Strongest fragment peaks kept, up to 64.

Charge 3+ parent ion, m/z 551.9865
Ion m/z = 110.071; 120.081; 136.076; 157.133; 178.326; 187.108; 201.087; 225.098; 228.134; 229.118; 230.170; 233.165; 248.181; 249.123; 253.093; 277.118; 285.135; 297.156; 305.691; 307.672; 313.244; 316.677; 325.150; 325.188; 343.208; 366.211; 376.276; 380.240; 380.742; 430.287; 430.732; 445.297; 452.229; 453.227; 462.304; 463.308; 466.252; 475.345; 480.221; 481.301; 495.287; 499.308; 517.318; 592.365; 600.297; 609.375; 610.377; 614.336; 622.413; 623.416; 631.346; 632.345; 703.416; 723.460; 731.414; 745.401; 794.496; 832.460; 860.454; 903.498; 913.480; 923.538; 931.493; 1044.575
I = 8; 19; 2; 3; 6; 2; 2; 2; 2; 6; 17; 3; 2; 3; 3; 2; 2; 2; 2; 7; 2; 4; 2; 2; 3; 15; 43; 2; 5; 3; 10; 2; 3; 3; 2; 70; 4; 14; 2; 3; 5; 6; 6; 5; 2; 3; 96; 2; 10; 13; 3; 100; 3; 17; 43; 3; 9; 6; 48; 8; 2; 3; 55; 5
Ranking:
1. (tmt)-K(lac)SDVEAIFSK(tmt) [75%]
Neutral mass: 1652.938 Da
Ions assigned: b3 at 632.345 | y3 at 610.377 | y2 at 463.308 | b6 at 931.493 | b5 at 860.454 | y1 at 376.276 | b4 at 731.414 | immonium F at 120.081 | y4 at 723.460 | intact tag at 230.170 | b4++ at 366.211 | b5++ at 430.732 | y5 at 794.496 | a6 at 903.498 | b3-H2O++ at 307.672 | b2 at 517.318 | int. VE at 229.118 | a5 at 832.460 | b2-H2O at 499.308 | b7 at 1044.575 | y3-H2O at 592.365 | b3++ at 316.677 | b6++ at 466.252 | y6 at 923.538 | a4 at 703.416 | b1 at 430.287 | y2-H2O at 445.297 | b3-H2O at 614.336 | int. EA at 201.087 | y3++ at 305.691 | b6-H2O at 913.480

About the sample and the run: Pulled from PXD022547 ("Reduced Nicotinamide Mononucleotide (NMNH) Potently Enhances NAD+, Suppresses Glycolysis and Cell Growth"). Sample from Homo sapiens. Conditions of this sample: material: cultured cells. Digested with trypsin. Tandem mass spectra were obtained on Orbitrap Fusion Lumos by means of HCD fragmentation.